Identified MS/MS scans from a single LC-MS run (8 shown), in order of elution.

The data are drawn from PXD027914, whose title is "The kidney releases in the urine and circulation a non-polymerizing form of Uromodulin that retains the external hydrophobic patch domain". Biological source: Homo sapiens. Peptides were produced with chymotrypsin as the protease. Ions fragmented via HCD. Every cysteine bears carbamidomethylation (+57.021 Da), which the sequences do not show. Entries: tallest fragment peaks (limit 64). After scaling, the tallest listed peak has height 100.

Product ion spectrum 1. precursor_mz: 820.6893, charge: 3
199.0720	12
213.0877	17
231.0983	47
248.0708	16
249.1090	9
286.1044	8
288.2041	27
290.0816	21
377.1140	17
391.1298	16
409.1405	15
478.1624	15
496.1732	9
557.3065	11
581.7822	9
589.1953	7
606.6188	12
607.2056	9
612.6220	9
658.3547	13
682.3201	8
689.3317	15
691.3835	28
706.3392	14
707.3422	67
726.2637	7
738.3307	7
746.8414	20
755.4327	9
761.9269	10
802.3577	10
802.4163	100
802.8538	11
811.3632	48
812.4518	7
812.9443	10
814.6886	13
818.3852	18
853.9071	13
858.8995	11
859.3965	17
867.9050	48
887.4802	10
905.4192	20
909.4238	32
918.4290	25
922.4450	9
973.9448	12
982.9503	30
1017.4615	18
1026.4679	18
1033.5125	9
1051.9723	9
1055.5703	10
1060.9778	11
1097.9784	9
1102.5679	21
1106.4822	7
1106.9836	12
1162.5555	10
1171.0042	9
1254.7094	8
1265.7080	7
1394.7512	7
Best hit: VARETTCSKESNEELTESCET (high)
Modifications: only the fixed ones; Calculated mass: 2459.0428 Da; Precursor error: +1.3 ppm; Cleavages seen: 15 of 20
Ions assigned: y2-H2O (231.0983); int CS (248.0708); y2 (249.1090); int CE (290.0816); int ESC (377.1140); y3-H2O (391.1298); y3 (409.1405); y4-H2O (478.1624); y4 (496.1732); b5 (557.3065); b10^2 (581.7822); y5-H2O (607.2056); b6 (658.3547); b12^2 (682.3201); y6 (726.2637); b13-NH3^2 (738.3307); b13^2 (746.8414); b14-H2O^2 (802.3577); b14-NH3^2 (802.8538); b14^2 (811.3632); parent-H2O^3 (814.6886); b7 (818.3852); b15-H2O^2 (858.8995); b15-NH3^2 (859.3965); b15^2 (867.9050); b8 (905.4192); b16-H2O^2 (909.4238); b16^2 (918.4290); b17-H2O^2 (973.9448); b17^2 (982.9503); b18-H2O^2 (1017.4615); b18^2 (1026.4679); b9 (1033.5125); b19-NH3^2 (1097.9784); b19^2 (1106.4822); b19^2 13C (1106.9836); b10 (1162.5555); b20^2 (1171.0042)

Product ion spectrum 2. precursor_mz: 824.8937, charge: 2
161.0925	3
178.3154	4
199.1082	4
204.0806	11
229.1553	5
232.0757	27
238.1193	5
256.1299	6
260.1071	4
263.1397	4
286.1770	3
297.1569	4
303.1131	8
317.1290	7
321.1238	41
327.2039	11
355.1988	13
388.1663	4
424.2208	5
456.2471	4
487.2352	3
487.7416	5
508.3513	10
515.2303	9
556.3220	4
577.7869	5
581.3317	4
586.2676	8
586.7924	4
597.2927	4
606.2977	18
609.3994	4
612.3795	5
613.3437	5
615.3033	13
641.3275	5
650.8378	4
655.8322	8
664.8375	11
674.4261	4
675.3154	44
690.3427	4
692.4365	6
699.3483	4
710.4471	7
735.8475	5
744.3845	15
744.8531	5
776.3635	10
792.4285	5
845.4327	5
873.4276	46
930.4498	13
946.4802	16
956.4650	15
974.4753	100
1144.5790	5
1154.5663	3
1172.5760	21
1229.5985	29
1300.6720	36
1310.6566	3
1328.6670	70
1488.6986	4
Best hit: ALRNTGMETPTGVCAA (high)
Modifications: only the fixed ones; Calculated mass: 1647.7709 Da; Precursor error: +1.2 ppm; Cleavages seen: 9 of 15
Ions assigned: y2 (161.0925); int TP (199.1082); int CA-CO (204.0806); int CA (232.0757); int PTG-H2O (238.1193); int PTG (256.1299); int VC (260.1071); y3-H2O (303.1131); int GVC (317.1290); y3 (321.1238); int PTGV (355.1988); int GVCA (388.1663); b9^2 (487.7416); int PTGVC (515.2303); b5 (556.3220); b11-H2O^2 (577.7869); int PTGVCA (586.2676); b11^2 (586.7924); b12-H2O^2 (606.2977); b6 (613.3437); b12^2 (615.3033); b13-H2O^2 (655.8322); b13^2 (664.8375); y7 (675.3154); b14-H2O^2 (735.8475); b7 (744.3845); b14^2 (744.8531); y8 (776.3635); a8 (845.4327); b8 (873.4276); a9 (946.4802); b9-H2O (956.4650); b9 (974.4753); a11 (1144.5790); b11-H2O (1154.5663); b11 (1172.5760); b12 (1229.5985); a13 (1300.6720); b13-H2O (1310.6566); b13 (1328.6670); b14 (1488.6986)

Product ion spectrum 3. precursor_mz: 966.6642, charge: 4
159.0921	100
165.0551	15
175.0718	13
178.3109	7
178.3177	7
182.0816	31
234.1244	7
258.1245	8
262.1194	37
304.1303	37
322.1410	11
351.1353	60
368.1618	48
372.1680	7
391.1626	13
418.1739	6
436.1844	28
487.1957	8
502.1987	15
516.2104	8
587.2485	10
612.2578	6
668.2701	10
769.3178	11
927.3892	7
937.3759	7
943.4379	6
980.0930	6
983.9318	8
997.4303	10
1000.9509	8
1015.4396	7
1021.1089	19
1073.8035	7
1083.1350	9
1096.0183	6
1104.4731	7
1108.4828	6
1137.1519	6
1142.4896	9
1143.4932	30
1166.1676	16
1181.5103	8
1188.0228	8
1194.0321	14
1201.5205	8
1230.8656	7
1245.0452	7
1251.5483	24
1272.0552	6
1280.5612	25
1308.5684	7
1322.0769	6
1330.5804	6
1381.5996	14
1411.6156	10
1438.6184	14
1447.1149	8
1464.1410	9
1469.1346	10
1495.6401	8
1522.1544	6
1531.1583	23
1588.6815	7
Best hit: SSFNPAMSDPNRPPCRKNDDDSSFVDGTTN(deam)GGAWY (fairly high)
Modifications: deamidation on N30; Calculated mass: 3862.6224 Da; Precursor error: +1.4 ppm; Cleavages seen: 14 of 34
Ions assigned: imm(W) (159.0921); b2 (175.0718); y1 (182.0816); int FN-CO (234.1244); int AW (258.1245); int FN (262.1194); b3-H2O (304.1303); b3 (322.1410); y2 (368.1618); int GGAW (372.1680); b4-H2O (418.1739); b4 (436.1844); int PAMSD (502.1987); b5-NH3 (516.2104); b6-NH3 (587.2485); y6 (668.2701); y7 (769.3178); y9 (927.3892); b9 (937.3759); b30^3 (1104.4731); b32^3 (1142.4896); y31^3 (1143.4932); b33^3 (1166.1676); y32^3 (1181.5103); b21^2 (1201.5205); b22^2 (1245.0452); b25^2 (1411.6156); y26^2 (1464.1410); b26^2 (1469.1346)

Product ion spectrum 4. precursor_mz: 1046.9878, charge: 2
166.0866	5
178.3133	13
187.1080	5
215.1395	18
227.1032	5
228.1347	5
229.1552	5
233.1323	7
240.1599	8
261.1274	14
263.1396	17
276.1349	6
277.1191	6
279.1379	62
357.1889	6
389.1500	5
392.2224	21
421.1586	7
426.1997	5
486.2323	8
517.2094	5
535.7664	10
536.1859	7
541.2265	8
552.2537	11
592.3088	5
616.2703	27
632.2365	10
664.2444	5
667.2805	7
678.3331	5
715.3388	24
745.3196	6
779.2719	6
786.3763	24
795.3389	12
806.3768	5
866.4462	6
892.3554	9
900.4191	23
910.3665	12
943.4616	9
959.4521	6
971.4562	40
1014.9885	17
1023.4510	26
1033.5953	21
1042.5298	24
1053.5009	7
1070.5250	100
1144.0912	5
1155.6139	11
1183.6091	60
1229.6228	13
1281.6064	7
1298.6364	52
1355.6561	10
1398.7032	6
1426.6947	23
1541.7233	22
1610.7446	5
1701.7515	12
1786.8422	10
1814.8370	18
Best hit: RAEGSDVANAVLDGADCIM(ox)L (high)
Modifications: oxidation on M19; Calculated mass: 2091.9565 Da; Precursor error: +2.2 ppm; Cleavages seen: 14 of 19
Ions assigned: y2-CH4SO (215.1395); y2-H2O (261.1274); y2 (279.1379); b3 (357.1889); int DCI (389.1500); y3 (392.2224); int CIM(ox) (421.1586); b10^2 (486.2323); b11^2 (535.7664); int DCIM(ox) (536.1859); y4 (552.2537); b12^2 (592.3088); b6 (616.2703); y5 (667.2805); b14^2 (678.3331); b7 (715.3388); b8 (786.3763); y7 (795.3389); y8-H2O (892.3554); b9 (900.4191); y8 (910.3665); a10 (943.4616); y9-CH4SO (959.4521); b10 (971.4562); parent-CH4SO^2 (1014.9885); y9 (1023.4510); a11 (1042.5298); b11-NH3 (1053.5009); b11 (1070.5250); a12 (1155.6139); b12 (1183.6091); b13-NH3 (1281.6064); b13 (1298.6364); b14 (1355.6561); a15 (1398.7032); b15 (1426.6947); b16 (1541.7233); b17 (1701.7515); a18 (1786.8422); b18 (1814.8370)

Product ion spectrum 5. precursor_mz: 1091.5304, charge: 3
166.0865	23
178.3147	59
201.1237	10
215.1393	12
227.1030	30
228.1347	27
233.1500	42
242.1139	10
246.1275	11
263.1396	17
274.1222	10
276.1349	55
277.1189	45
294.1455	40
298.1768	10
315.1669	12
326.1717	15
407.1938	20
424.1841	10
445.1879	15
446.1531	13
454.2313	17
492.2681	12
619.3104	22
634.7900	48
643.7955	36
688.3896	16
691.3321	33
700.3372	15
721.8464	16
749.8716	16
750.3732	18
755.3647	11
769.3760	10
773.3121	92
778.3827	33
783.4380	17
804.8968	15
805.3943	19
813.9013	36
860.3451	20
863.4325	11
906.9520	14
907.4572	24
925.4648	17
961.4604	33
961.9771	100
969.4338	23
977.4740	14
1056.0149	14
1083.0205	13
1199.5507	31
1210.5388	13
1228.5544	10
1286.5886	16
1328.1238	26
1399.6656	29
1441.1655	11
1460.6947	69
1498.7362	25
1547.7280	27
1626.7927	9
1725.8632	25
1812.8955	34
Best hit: CLGNPEREGSVSIVGAVSPPGGDFSDPVTSATL (fairly high)
Modifications: only the fixed ones; Calculated mass: 3271.5667 Da; Precursor error: +0.8 ppm; Cleavages seen: 13 of 32
Ions assigned: int SI (201.1237); y2-H2O (215.1393); int PE (227.1030); int VGA (228.1347); y2 (233.1500); a2 (246.1275); b2 (274.1222); int PVT (298.1768); int GAVS (315.1669); int PPGGD (424.1841); b4 (445.1879); y5 (492.2681); b12-H2O^2 (634.7900); b12^2 (643.7955); y7 (688.3896); b13-H2O^2 (691.3321); b13^2 (700.3372); b14^2 (749.8716); b14^2 13C (750.3732); b15-H2O^2 (769.3760); b15^2 (778.3827); b16-H2O^2 (804.8968); b16-NH3^2 (805.3943); b16^2 (813.9013); b17^2 (863.4325); b18^2 (906.9520); b18^2 13C (907.4572); b11 (1199.5507); b12 (1286.5886); b13 (1399.6656); y15 (1460.6947); b14 (1498.7362); y16 (1547.7280); b16 (1626.7927); b17 (1725.8632); b18 (1812.8955)

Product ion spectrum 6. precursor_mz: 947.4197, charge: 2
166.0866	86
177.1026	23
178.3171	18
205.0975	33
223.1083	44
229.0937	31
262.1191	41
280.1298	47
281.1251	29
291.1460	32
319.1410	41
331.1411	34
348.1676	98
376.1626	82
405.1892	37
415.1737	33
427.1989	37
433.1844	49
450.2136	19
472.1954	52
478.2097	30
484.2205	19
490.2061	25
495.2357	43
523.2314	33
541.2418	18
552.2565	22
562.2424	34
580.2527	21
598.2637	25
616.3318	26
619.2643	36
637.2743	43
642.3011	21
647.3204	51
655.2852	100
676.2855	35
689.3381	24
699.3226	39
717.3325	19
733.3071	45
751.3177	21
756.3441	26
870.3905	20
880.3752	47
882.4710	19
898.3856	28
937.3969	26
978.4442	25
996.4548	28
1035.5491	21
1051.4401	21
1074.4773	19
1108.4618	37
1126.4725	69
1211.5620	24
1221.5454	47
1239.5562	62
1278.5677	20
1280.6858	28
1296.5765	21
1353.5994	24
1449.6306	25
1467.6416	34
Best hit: FGGGGFGGGGFGGGGIGGGGFGGF (fairly high)
Modifications: none; Calculated mass: 1892.8230 Da; Precursor error: +1.0 ppm; Cleavages seen: 18 of 23
Ions assigned: y1 (166.0866); a2 (177.1026); b2 (205.0975); y2 (223.1083); int GGGG (229.0937); b3 (262.1191); y3 (280.1298); a4 (291.1460); b4 (319.1410); a5 (348.1676); b5 (376.1626); y4 (427.1989); y5 (484.2205); a6 (495.2357); b6 (523.2314); y6 (541.2418); a7 (552.2565); b7-H2O (562.2424); b7 (580.2527); y7 (598.2637); b8-H2O (619.2643); b8 (637.2743); y8 (655.2852); b9-H2O (676.2855); b10-H2O (733.3071); b10 (751.3177); a11 (870.3905); b11-H2O (880.3752); b11 (898.3856); b12-H2O (937.3969); y13 (996.4548); b14-H2O (1051.4401); b15-H2O (1108.4618); b15 (1126.4725); a16 (1211.5620); b16-H2O (1221.5454); b16 (1239.5562); b17-H2O (1278.5677); b17 (1296.5765); b18 (1353.5994); b20-H2O (1449.6306); b20 (1467.6416)

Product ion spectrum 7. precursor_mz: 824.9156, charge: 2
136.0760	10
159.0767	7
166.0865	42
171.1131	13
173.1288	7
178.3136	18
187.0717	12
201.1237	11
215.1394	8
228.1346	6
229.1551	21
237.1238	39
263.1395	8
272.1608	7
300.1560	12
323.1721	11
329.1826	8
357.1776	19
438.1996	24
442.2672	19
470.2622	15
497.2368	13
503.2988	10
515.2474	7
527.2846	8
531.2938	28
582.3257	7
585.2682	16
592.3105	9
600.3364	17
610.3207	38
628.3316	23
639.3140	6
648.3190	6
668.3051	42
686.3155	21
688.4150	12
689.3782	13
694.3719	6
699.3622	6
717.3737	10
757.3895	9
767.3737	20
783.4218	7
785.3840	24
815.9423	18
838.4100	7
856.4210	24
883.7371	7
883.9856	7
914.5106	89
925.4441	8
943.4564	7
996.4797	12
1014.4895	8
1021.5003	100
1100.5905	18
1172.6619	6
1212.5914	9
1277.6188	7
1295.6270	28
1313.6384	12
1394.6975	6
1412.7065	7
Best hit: GEIGLGTPPQN(deam)FTVAF (fairly high); else GEIGLGTPPQ(deam)NFTVAF (very low)
Same sequence; the site is what is uncertain.
Modifications: deamidation on N11; Calculated mass: 1647.8144 Da; Precursor error: +1.3 ppm; Cleavages seen: 10 of 15
Ions assigned (top candidate): a2 (159.0767); y1 (166.0865); b2 (187.0717); int GLG (228.1346); y2 (237.1238); a3 (272.1608); b3 (300.1560); int PPQ (323.1721); a4 (329.1826); b4 (357.1776); int PPQN(deam) (438.1996); a5 (442.2672); b5 (470.2622); b6 (527.2846); int PPQN(deam)F (585.2682); a7 (600.3364); b7-H2O (610.3207); b7 (628.3316); int PPQN(deam)FT (686.3155); y9 (1021.5003); b12 (1212.5914); b13-H2O (1295.6270); b13 (1313.6384); b14-H2O (1394.6975); b14 (1412.7065)

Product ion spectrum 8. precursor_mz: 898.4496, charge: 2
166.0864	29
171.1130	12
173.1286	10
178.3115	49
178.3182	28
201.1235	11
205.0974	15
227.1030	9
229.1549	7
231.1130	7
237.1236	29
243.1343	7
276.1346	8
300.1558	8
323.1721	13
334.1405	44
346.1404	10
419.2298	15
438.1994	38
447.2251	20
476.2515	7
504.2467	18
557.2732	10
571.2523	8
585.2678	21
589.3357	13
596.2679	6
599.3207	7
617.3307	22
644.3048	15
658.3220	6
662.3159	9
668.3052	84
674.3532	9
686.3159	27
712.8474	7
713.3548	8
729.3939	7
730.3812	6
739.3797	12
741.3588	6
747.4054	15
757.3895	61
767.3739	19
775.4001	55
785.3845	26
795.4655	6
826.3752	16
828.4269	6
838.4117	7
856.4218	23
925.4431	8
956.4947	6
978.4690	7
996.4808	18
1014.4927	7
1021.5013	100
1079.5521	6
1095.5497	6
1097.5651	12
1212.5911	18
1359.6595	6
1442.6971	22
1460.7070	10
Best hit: FGEIGLGTPPQN(deam)FTVAF (high)
Modifications: deamidation on N12; Calculated mass: 1794.8829 Da; Precursor error: +1.0 ppm; Cleavages seen: 13 of 16
Ions assigned: y1 (166.0864); int IG (171.1130); int TV-CO (173.1286); int TV (201.1235); b2 (205.0974); y2 (237.1236); int EI (243.1343); int GEI (300.1558); int PPQ (323.1721); b3 (334.1405); y4-H2O (419.2298); int PPQN(deam) (438.1994); b4 (447.2251); a5 (476.2515); b5 (504.2467); int PPQN(deam)F (585.2678); a6 (589.3357); b6-H2O (599.3207); b6 (617.3307); b7 (674.3532); int PPQN(deam)FT (686.3159); a8 (747.4054); b8-H2O (757.3895); b8 (775.4001); y9 (1021.5013); b11-H2O (1079.5521); b11 (1097.5651); b12 (1212.5911); b13 (1359.6595); b14-H2O (1442.6971); b14 (1460.7070)